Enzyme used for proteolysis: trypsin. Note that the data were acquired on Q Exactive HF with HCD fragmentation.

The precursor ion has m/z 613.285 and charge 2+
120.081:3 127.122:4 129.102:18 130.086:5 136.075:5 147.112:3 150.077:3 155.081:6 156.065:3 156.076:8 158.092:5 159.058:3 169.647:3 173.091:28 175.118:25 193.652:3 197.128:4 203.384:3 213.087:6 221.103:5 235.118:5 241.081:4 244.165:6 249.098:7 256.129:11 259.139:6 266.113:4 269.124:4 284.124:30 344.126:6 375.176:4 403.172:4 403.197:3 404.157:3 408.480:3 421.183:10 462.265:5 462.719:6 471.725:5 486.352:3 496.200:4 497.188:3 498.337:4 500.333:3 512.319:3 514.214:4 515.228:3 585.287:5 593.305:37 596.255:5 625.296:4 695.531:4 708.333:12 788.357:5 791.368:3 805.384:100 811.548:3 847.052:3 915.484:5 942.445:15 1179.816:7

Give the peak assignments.
175.118 = y1, 462.265 = y4, 593.305 = y5, 708.333 = y6, 805.384 = y7, 403.197 = y7++, 942.445 = y8, 471.725 = y8++, 156.065 = b1, 284.124 = b2, 421.183 = b3, 158.092 = y1-NH3, 259.139 = y2-NH3, 788.357 = y7-NH3, 462.719 = y8-H2O++, 266.113 = b2-H2O, 403.172 = b3-H2O, 404.157 = b3-NH3, 256.129 = a2, 213.087 = internal PD, 235.118 = internal HP, 344.126 = internal PDM

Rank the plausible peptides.
(+26)-EQHPDMSVTR
ID confidence: high
Not ruled out: none

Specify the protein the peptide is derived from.
Band 4.1-like protein 2 (EPB41L2, O43491), residues 981 to 990.

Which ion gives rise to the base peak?
m/z 805.384 is due to y7, that is, the last 7 residues (PDMSVTR), charge 1+.

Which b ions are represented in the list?
b1, b2 and b3.